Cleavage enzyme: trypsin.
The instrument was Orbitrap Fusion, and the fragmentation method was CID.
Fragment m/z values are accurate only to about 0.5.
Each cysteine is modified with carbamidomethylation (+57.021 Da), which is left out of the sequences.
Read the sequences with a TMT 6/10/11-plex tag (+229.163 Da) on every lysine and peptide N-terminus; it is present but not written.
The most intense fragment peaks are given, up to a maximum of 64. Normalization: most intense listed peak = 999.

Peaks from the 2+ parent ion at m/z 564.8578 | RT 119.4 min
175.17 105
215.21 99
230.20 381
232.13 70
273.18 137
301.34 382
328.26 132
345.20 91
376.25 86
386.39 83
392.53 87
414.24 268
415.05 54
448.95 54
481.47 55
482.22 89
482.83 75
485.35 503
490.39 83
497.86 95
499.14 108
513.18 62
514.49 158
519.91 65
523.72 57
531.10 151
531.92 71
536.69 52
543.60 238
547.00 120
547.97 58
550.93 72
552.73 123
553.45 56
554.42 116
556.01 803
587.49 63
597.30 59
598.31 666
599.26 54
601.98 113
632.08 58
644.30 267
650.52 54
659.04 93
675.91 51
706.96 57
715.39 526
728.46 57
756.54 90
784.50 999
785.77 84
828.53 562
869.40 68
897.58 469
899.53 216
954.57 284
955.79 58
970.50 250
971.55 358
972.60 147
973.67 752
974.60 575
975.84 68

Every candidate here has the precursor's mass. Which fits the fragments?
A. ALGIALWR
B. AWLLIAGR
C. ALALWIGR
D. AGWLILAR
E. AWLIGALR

The answer is C, ALALWIGR.

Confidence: 0.99
Fragment ions:
ion	m/z
y1	175.17
y2	232.13
y3	345.20
y5	644.30
y6	715.39
y7	828.53
b1	301.34
b2	414.24
b3	485.35
b4	598.31
b5	784.50
b6	897.58
b7	954.57
y3-NH3	328.26
a1	273.18
a2	386.39
parent-H2O^2+	556.01
b2 iso1	415.05
b4 iso1	599.26